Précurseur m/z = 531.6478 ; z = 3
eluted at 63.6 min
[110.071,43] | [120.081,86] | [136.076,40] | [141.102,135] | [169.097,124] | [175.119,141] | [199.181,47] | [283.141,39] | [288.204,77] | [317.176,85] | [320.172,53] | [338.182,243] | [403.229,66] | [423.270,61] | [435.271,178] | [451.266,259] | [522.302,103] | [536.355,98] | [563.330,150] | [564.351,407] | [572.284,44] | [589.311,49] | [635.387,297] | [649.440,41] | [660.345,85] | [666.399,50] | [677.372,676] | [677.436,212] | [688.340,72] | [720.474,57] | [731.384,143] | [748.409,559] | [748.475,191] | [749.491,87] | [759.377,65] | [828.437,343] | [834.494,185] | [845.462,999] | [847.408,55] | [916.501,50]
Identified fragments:
y1 +R 175.119
y2 +L 288.204
y3 +F 435.271
y4 +Q 563.330
y5 +N 677.372
y6 +A 748.409
y7 +P 845.462
y8 +A 916.501
b3 +LSH 338.182
b4 +I 451.266
b5 +L 564.351
b6 +L 677.436
b7 +A 748.475
b8^2 +P 423.270
y5-NH3 660.345
y6-NH3 731.384
y7-NH3 828.437
b3-H2O 320.172
a5 536.355
a6 649.440
a7 720.474
internal AP-CO 141.102
internal AP 169.097
internal PAN 283.141
Imm-H 110.071
Imm-F 120.081
First choice: LSHILLAPANQFLR
Certainty: confident, 99%
Also possible: n/a
Modifications: none | Formula: C74H121N21O18 | Calculated mass: 1591.9198 Da | Error: +1.1 ppm | Matched intensity: 81% | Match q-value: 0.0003 | Measured neutral mass: 1591.922 Da | Residues the ladder does not order: L1-H3

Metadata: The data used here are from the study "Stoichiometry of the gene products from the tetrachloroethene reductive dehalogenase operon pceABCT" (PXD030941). The digestion used trypsin. The measurements were made on Orbitrap Exploris 480.